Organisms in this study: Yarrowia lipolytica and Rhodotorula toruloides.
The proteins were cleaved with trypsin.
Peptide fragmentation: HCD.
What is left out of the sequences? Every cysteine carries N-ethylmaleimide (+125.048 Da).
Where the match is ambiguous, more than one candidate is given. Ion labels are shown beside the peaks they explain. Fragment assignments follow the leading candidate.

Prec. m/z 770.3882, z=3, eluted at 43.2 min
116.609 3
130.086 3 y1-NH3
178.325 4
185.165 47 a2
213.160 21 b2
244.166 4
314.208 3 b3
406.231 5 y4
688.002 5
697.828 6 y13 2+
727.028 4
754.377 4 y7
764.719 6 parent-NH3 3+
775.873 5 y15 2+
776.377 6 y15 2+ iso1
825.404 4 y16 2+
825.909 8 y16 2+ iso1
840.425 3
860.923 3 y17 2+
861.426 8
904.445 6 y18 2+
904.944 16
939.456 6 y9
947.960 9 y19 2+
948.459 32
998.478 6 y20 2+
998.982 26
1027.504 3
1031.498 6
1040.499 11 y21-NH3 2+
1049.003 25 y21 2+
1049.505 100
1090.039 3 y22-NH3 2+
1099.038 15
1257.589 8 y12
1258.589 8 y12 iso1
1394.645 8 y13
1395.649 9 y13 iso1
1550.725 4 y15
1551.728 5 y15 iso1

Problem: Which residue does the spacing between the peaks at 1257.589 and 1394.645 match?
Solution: A gap of 137.056 fits histidine (H), residue mass 137.059.

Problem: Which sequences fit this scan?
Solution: IVTTSSAVGVHGNFGQANYSTAK 0.99

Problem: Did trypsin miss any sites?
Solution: No, none.

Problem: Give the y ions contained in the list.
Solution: y4, y7, y9, y12, y13, y15, y16, y17, y18, y19, y20 and y21.

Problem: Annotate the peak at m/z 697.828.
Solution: Peak at m/z 697.828, assigned y13 2+: the last 13 residues (HGNFGQANYSTAK), charge 2+.